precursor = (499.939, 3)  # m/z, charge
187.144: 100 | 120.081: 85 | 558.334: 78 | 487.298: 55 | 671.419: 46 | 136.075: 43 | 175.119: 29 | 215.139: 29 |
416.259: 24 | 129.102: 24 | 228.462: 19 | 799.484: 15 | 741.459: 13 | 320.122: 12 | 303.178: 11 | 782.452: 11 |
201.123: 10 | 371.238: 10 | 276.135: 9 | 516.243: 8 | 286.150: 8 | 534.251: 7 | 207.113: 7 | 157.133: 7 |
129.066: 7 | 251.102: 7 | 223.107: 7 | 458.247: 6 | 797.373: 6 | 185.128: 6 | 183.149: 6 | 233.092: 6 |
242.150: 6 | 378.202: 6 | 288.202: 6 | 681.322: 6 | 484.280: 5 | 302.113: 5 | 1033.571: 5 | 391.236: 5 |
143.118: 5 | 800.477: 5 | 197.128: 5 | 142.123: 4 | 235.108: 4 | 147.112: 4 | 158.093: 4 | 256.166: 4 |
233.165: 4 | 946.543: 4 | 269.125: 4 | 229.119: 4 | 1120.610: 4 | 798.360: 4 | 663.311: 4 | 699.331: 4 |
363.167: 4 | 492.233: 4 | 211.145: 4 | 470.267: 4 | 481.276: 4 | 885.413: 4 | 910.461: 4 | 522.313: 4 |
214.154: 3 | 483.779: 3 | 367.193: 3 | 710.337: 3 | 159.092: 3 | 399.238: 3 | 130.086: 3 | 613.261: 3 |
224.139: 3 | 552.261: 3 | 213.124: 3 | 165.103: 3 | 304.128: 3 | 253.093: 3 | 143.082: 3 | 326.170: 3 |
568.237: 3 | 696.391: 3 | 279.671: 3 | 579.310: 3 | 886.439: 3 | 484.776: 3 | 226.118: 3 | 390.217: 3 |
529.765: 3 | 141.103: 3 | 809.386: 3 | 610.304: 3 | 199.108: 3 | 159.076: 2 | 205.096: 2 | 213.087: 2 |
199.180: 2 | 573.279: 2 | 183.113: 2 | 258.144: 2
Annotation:
* 175.119 = y1
* 303.178 = y2
* 416.259 = y3
* 487.298 = y4
* 558.334 = y5
* 279.671 = y5²⁺
* 671.419 = y6
* 799.484 = y7
* 946.543 = y8
* 1033.571 = y9
* 1120.610 = y10
* 215.139 = b2
* 378.202 = b3
* 552.261 = b5
* 699.331 = b6
* 158.093 = y1-NH3
* 286.150 = y2-NH3
* 399.238 = y3-NH3
* 470.267 = y4-NH3
* 782.452 = y7-NH3
* 197.128 = b2-H2O
* 534.251 = b5-H2O
* 681.322 = b6-H2O
* 809.386 = b7-H2O
* 187.144 = a2
* 143.082 = int(AA)
* 157.133 = int(LA-CO)
* 185.128 = int(LA)
* 207.113 = int(SF-CO)
* 214.154 = int(QL-CO)
* 223.107 = int(YS-CO)
* 233.092 = int(YS-H2O)
* 235.108 = int(SF)
* 242.150 = int(QL)
* 251.102 = int(YS)
* 256.166 = int(LAA)
* 276.135 = int(FQ)
* 363.167 = int(SFQ)
* 120.081 = imm F
* 136.075 = imm Y
Hits:
* TIYSSFQLAALQR | confident, 99%
Modifications: none | Molecular formula: C68H108N18O20 | Explained intensity: 70% | Backbone bonds with an ion: 11 of 12 | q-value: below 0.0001 | Precursor neutral mass: 1496.795 Da

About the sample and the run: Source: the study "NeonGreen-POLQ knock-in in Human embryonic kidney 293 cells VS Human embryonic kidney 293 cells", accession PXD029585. The sample derives from Homo sapiens. The sample: strain: HEK-293T; material: nuclear extract; extract: mNeonGreen-Trap immunoprecipitation. The proteins underwent trypsin digestion. Recorded with HCD fragmentation (instrument: Orbitrap Exploris 480).